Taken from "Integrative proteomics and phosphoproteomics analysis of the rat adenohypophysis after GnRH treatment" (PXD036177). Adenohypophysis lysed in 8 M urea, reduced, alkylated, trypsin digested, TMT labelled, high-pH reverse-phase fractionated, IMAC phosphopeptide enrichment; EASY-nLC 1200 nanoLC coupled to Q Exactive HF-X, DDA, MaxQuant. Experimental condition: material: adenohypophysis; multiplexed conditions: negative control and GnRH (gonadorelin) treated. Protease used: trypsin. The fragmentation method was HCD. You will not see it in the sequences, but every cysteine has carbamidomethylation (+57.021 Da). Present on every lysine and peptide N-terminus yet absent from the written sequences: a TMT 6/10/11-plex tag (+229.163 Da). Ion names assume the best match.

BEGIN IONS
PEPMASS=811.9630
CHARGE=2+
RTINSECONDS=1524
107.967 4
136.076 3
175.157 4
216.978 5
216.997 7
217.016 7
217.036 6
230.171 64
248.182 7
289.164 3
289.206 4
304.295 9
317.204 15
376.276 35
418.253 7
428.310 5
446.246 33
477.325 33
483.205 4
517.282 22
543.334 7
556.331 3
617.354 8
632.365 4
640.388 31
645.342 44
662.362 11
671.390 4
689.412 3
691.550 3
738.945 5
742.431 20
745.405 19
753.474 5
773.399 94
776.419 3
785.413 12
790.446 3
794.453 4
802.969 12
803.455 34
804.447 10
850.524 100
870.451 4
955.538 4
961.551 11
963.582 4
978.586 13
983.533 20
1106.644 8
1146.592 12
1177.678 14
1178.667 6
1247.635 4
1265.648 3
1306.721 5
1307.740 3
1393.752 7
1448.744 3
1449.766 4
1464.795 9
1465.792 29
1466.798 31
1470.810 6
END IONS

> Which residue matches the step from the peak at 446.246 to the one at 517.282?
Measured gap 71.036 versus residue mass 71.037: a match to alanine (A).

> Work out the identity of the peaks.
850.524 [y_5], 773.399 [b_5], 230.171 [intact tag], 645.342 [b_4], 376.276 [y_1], 803.455 [p-NH3^2], 477.325 [y_2], 446.246 [b_2], 640.388 [y_3], 517.282 [b_3], 983.533 [b_7], 745.405 [a_5], 317.204 [b_1], 1177.678 [y_8], 978.586 [y_6], 1146.592 [b_8], 961.551 [y_6-NH3], 1106.644 [y_7], 418.253 [a_2], 1306.721 [y_9], 753.474 [y_4], 870.451 [b_6], 289.206 [a_1], 955.538 [a_7], 1247.635 [b_9], 136.076 [immonium Y]

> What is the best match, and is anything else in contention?
#1 SEAQQPIYTK [99%]

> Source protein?
LIM domain and actin-binding protein 1 (Lima1, F1LR10), residues 348 to 357.

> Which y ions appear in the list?
y1, y2, y3, y4, y5, y6, y7, y8 and y9.

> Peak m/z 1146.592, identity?
m/z 1146.592 represents b_8, namely the first 8 residues (SEAQQPIY), charge 1+.

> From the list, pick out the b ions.
b1, b2, b3, b4, b5, b6, b7, b8 and b9.